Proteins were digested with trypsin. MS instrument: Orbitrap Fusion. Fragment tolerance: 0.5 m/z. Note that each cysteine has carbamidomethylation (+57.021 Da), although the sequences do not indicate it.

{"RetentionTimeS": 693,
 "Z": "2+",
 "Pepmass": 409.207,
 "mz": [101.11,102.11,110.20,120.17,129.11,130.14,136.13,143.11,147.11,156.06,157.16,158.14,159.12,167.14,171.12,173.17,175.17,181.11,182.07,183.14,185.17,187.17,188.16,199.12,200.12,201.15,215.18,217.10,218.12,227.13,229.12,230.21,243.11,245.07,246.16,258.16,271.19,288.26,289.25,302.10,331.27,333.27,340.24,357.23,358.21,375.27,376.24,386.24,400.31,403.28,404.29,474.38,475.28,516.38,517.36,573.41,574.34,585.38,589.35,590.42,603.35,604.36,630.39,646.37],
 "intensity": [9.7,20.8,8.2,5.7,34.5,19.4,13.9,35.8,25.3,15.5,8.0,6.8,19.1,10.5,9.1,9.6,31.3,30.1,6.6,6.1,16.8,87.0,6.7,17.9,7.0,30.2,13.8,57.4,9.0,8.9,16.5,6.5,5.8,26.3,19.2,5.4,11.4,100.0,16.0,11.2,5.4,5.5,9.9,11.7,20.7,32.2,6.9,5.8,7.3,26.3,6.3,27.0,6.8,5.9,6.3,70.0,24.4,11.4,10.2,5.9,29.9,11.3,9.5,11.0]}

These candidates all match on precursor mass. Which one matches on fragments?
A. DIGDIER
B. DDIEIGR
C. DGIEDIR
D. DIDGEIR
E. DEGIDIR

Final answer: E, DEGIDIR.

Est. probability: 0.99
Peak labels:
ion	m/z
y1	175.17
y2	288.26
y3	403.28
y4	516.38
y5	573.41
b2	245.07
b3	302.10
y2-NH3	271.19
y3-NH3	386.24
b2-H2O	227.13
a2	217.10
prec-H2O++	400.31
y3 isotope	404.29
y5 isotope	574.34